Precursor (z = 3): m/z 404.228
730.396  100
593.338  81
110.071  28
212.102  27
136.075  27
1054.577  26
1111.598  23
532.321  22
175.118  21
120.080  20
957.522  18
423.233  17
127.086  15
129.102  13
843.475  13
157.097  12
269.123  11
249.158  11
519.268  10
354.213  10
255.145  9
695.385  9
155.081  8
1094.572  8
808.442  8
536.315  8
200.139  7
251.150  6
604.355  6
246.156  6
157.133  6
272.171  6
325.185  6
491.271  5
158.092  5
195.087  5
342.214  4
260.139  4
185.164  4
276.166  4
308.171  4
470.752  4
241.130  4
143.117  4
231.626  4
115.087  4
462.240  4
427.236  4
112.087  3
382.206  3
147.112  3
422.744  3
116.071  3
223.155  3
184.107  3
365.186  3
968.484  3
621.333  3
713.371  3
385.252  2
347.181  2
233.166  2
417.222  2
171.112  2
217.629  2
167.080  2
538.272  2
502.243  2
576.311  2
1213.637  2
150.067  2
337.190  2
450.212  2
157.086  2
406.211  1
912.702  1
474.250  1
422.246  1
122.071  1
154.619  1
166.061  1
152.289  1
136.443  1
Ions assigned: y6 = 730.396 | y5 = 593.338 | H immonium = 110.071 | int PN = 212.102 | y9 = 1054.577 | y10 = 1111.598 | y1 = 175.118 | F immonium = 120.080 | y8 = 957.522 | y3 = 423.233 | int GP-CO = 127.086 | a2 = 129.102 | y7 = 843.475 | b2 = 157.097 | int GPN = 269.123 | int PNLHG = 519.268 | int GP = 155.081 | y10-NH3 = 1094.572 | y4 = 536.315 | int LH = 251.150 | int PNL = 325.185 | y1-NH3 = 158.092 | int HG = 195.087 | y2 = 276.166 | int LHG = 308.171 | y8-NH3++ = 470.752 | int GI-CO = 143.117 | R-NH3 immonium = 112.087 | int GPNL = 382.206 | int LH-CO = 223.155 | int PN-CO = 184.107 | y6-NH3 = 713.371 | int GI = 171.112 | y5-NH3 = 576.311 | y3-NH3 = 406.211 | y7++ = 422.246
ID: VGPNLHGIFTR
Reliability: 0.99
Alternatives: none close
Formula: C55H87N17O14 | Calculated monoisotopic mass: 1209.6618 Da | Intensity explained: 71% | Cleavages seen: 10 of 10

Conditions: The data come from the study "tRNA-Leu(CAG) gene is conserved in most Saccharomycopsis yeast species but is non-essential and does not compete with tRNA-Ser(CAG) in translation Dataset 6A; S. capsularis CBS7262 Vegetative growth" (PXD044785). Source species: Saccharomycopsis capsularis. The study asks whether the conserved tRNA-Leu(CAG) gene in Saccharomycopsis yeasts causes CUG codons to be translated as leucine, particularly during sporulation. This dataset profiles the proteome of vegetatively grown S. capsularis CBS7262. One sample was analysed as a fractionated digest and as a whole cell lysate, to check CUG codon translation by mass spectrometry. Recorded for this sample: strain: CBS7262; material: cells; time: vegetative growth, 3 days; medium: YPD agar. Proteins were digested with trypsin. Run on Q Exactive. Charge deconvolution was applied to those fragments whose charge was readable.